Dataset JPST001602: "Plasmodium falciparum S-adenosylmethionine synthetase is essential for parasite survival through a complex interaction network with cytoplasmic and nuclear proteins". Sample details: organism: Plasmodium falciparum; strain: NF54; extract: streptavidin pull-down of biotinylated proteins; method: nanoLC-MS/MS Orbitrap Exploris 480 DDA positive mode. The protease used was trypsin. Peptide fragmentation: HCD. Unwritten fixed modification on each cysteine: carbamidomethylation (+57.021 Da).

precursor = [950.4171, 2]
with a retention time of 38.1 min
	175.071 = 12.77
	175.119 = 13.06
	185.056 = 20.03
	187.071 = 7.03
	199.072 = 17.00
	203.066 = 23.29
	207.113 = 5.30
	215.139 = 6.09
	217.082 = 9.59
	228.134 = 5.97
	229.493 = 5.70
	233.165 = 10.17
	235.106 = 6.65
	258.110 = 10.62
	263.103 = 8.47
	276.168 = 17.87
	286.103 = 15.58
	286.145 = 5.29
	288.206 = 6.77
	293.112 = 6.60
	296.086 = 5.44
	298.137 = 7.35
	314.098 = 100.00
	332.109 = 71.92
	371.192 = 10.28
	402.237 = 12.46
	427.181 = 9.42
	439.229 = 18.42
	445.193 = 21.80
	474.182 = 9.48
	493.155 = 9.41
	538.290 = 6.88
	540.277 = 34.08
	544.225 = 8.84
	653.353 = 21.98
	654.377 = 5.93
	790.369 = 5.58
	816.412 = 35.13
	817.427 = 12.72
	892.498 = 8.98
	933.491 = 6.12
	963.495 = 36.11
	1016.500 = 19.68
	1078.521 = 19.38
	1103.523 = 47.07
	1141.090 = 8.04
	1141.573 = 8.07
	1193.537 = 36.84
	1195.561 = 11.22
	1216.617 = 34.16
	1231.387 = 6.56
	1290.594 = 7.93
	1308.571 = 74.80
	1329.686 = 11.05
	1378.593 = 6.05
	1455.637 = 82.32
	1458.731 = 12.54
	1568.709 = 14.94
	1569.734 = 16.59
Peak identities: 175.12 = y1 +R | 276.17 = y2 +T | 439.23 = y3 +Y | 540.28 = y4 +T | 653.35 = y5 +L | 816.41 = y6 +Y | 963.50 = y7 +F | 1078.52 = y8 +D | 1193.54 = y9 +D | 1308.57 = y10 +D | 1455.64 = y11 +F | 1568.71 = y12 +L | 203.07 = b2 +DS | 332.11 = b3 +E | 445.19 = b4 +L | 185.06 = b2-H2O | 314.10 = b3-H2O | 427.18 = b4-H2O | 175.07 = a2 | 199.07 = int(SE-H2O) | 215.14 = int(LT) | 217.08 = int(SE) | 235.11 = int(FD-CO) | 263.10 = int(FD) | 493.16 = int(FDDD)
Candidates:
1. DSELFDDDFYLTYTR 99%
PTMs: none | Formula: C86H118N18O31 | Intensity explained: 66% | Bonds covered: 13 of 14 | Measured neutral mass: 1898.820 Da | Order not fixed by the main ion series: D1-S2